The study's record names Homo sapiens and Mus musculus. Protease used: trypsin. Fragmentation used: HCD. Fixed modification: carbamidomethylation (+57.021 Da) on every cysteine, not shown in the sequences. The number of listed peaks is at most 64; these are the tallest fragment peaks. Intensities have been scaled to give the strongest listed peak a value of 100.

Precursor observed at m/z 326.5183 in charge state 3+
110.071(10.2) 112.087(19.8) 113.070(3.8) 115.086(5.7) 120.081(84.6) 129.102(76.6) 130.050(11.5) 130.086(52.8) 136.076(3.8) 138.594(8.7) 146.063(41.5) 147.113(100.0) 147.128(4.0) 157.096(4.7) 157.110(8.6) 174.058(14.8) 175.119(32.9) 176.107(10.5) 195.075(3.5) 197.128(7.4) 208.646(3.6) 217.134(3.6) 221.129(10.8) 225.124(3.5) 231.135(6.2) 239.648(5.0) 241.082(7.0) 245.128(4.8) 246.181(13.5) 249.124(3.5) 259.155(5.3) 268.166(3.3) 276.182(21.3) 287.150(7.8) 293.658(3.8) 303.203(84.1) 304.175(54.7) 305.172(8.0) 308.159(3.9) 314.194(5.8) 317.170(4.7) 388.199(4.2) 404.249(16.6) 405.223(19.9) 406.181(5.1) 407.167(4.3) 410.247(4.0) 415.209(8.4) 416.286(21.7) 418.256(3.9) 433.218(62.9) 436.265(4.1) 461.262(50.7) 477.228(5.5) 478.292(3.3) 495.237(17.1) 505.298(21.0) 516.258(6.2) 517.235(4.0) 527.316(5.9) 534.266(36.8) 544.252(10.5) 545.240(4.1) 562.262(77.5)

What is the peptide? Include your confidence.
1. RFEELGVK | 99%

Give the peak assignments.
y1	147.113
y2	246.181
y3	303.203
y4	416.286
y4(2+)	208.646
b2	304.175
b3	433.218
b4	562.262
y1-H2O	129.102
y1-NH3	130.086
y5-H2O	527.316
b2-NH3	287.150
b3-H2O	415.209
b4-H2O	544.252
b4-NH3	545.240
a2	276.182
a3	405.223
a4	534.266
internal-GV	157.096
R-NH3 immonium	112.087
F immonium	120.081

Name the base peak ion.
m/z 147.113 is identified as y1, representing the last residue (K), charge 1+.